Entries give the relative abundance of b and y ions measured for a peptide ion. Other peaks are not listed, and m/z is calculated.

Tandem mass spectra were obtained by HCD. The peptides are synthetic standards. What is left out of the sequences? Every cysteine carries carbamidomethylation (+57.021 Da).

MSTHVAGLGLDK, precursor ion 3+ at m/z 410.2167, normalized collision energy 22
147.113; 2 [y1] | 216.626; 1 [y4++] | 219.080; 2 [b2] | 262.140; 4 [y2] | 278.631; 2 [b5++]
314.150; 2 [b6++] | 432.245; 10 [y4] | 455.261; 21 [y9++] | 457.186; 5 [b4] | 505.785; 13 [y10++]
545.329; 2 [y5] | 549.301; 100 [y11++] | 556.255; 1 [b5] | 602.351; 13 [y6] | 673.388; 19 [y7]
684.313; 4 [b7] | 772.456; 9 [y8]

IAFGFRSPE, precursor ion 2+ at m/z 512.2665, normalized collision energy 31
148.060; 4 [y1] | 185.128; 47 [b2] | 245.113; 8 [y2] | 332.145; 2 [y3] | 332.197; 2 [b3]
420.206; 29 [y7++] | 488.246; 7 [y4] | 635.315; 18 [y5] | 692.336; 65 [y6] | 779.420; 2 [b7]
839.405; 100 [y7] | 910.442; 46 [y8]

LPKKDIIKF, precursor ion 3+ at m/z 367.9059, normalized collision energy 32
166.086; 50 [y1] | 211.144; 4 [b2] | 291.684; 13 [b5++] | 294.181; 100 [y2] | 339.239; 6 [b3]
348.226; 8 [b6++] | 407.265; 21 [y3] | 446.287; 21 [y7++] | 467.334; 5 [b4] | 494.813; 87 [y8++]
520.349; 11 [y4] | 582.361; 73 [b5] | 635.376; 15 [y5] | 695.445; 98 [b6] | 763.471; 53 [y6]
808.529; 2 [b7] | 891.566; 26 [y7]

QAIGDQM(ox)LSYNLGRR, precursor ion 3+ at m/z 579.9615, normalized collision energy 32
175.119; 5 [y1] | 200.103; 10 [b2] | 313.187; 5 [b3] | 389.720; 1 [y6++] | 433.236; 9 [y7++]
489.778; 12 [y8++] | 563.295; 10 [y9++] | 627.325; 32 [y10++] | 684.838; 15 [y11++] | 713.349; 100 [y12++]
769.891; 44 [y13++] | 805.409; 10 [y14++]